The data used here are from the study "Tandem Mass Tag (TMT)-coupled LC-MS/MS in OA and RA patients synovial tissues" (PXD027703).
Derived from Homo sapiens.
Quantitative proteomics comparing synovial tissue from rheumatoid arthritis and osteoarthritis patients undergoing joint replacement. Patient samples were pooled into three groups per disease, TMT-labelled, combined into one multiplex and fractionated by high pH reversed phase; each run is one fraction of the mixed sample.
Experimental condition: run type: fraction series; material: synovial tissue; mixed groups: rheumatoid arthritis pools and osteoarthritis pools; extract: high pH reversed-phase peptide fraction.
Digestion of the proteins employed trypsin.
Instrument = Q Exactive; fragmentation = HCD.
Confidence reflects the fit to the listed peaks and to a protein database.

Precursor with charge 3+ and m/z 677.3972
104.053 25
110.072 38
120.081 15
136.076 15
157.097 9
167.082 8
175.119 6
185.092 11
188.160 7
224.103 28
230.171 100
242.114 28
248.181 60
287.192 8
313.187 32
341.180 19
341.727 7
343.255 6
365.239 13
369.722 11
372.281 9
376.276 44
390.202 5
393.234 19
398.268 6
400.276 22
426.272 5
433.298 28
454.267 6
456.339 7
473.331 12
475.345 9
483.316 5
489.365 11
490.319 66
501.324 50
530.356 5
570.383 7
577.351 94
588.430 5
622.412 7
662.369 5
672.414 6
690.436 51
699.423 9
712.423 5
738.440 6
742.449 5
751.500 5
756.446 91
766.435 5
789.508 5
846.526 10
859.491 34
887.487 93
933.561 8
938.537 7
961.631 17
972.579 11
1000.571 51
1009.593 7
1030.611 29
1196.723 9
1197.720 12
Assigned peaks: 376.28 = y1 | 433.30 = y2 | 490.32 = y3 | 577.35 = y4 | 690.44 = y5 | 789.51 = y6 | 846.53 = y7 | 933.56 = y8 | 1030.61 = y9 | 287.19 = b1 | 400.28 = b2 | 501.32 = b3 | 699.42 = b5 | 756.45 = b6 | 887.49 = b7 | 1000.57 = b8 | 483.32 = b3-H2O | 738.44 = b6-H2O | 372.28 = a2 | 473.33 = a3 | 859.49 = a7 | 972.58 = a8 | 157.10 = int(GV) | 167.08 = int(PS-H2O) | 185.09 = int(PS) | 224.10 = int(PSG-H2O) | 242.11 = int(PSG) | 341.18 = int(PSGV) | 454.27 = int(PSGVL) | 104.05 = imm(M) | 230.17 = whole tag
Best candidate: [TMT6plex]-GLTPTGMLPSGVLSGGK[TMT6plex] 99%
Monoisotopic mass: 2029.1647 Da
Precursor mass error: +2.5 ppm
Cleavages seen: 15 of 16
Protein match: Protein phosphatase 3 catalytic subunit alpha (PPP3CA, Q08209)
Protein positions: 425-441
Taxon: Homo sapiens
Residues the ladder does not order: P4-T5